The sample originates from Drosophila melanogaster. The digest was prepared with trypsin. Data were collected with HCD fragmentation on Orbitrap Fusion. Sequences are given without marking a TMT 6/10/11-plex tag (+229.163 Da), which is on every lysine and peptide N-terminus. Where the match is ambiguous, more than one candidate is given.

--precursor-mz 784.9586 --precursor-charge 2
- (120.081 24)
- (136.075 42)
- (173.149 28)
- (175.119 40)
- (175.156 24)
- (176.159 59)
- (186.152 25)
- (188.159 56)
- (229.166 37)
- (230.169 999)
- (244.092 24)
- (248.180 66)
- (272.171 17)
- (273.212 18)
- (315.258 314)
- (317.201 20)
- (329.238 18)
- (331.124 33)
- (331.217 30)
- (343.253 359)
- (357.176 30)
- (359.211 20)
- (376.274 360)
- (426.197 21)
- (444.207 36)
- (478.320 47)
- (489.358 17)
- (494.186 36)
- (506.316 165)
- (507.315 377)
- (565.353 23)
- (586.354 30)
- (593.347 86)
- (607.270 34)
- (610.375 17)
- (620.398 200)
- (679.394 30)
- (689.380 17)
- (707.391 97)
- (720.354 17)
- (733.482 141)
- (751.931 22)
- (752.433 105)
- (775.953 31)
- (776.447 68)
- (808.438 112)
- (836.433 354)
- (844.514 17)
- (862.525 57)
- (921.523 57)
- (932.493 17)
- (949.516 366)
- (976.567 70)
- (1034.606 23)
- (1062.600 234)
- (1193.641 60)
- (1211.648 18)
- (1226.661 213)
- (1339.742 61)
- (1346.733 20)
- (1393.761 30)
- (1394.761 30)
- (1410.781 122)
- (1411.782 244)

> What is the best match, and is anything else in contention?
1. IYSNELIMK - very high, 99%

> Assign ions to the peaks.
136.075 [imm. Y], 230.169 [cleaved tag], 244.092 [internal NE], 315.258 [a1], 331.124 [internal SNE], 343.253 [b1], 357.176 [internal NEL], 376.274 [y1], 444.207 [internal SNEL], 478.320 [a2], 494.186 [internal YSNE], 506.316 [b2], 507.315 [y2], 565.353 [a3], 593.347 [b3], 620.398 [y3], 679.394 [a4], 689.380 [b4-18], 707.391 [b4], 733.482 [y4], 775.953 [p-18^2], 776.447 [p-17^2], 808.438 [a5], 836.433 [b5], 844.514 [y5-18], 862.525 [y5], 921.523 [a6], 932.493 [b6-17], 949.516 [b6], 976.567 [y6], 1034.606 [a7], 1062.600 [b7], 1193.641 [b8], 1226.661 [y8]

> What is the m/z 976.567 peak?
m/z 976.567 is labelled y6, which refers to the last 6 residues (NELIMK), charge 1+.

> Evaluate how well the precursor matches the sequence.
The calculated m/z is 784.9597, so the error is -1.5 ppm.

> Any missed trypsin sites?
Zero missed sites.

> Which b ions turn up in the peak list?
b1, b2, b3, b4, b5, b6, b7 and b8.